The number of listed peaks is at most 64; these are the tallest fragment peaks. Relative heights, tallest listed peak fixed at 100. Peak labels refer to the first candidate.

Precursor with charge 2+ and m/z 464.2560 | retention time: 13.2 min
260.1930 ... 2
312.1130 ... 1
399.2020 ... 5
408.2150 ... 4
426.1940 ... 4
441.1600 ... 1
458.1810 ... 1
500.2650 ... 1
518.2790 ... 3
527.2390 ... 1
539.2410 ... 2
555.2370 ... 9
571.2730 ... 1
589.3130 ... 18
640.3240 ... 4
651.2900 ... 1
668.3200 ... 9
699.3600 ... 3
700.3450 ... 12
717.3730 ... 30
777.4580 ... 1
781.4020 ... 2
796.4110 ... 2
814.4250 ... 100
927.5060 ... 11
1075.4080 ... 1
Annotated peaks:
260.1930,y2 +LK
518.2790,y4 +EE
589.3130,y5 +A
717.3730,y6 +Q
814.4250,y7 +P
668.3200,b6
781.4020,b7 +L
500.2650,y4-H2O
699.3600,y6-H2O
700.3450,y6-NH3
796.4110,y7-H2O
399.2020,y7-NH3^2
651.2900,b6-NH3
640.3240,a6
927.5060,p
426.1940,int(PQAE)
458.1810,int(QAEE)
555.2370,int(PQAEE)
Candidate sequences: {"IPQAEELK": "99%"}
Formula: C41H70N10O14; Theoretical neutral mass: 926.5073 Da; Bond coverage: 6 of 7; Source protein: NADP-dependent mannitol dehydrogenase (PDIGIT_LOCUS2583, A0A9W4U528); Location: 5-12; Organism: Periconia digitata

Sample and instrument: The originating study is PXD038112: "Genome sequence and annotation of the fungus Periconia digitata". The sample comes from Periconia digitata. Conditions of this sample: strain: Y3 (CNCM I-4278); material: mycelium. Proteolytic enzyme: trypsin. The instrument used was timsTOF Pro.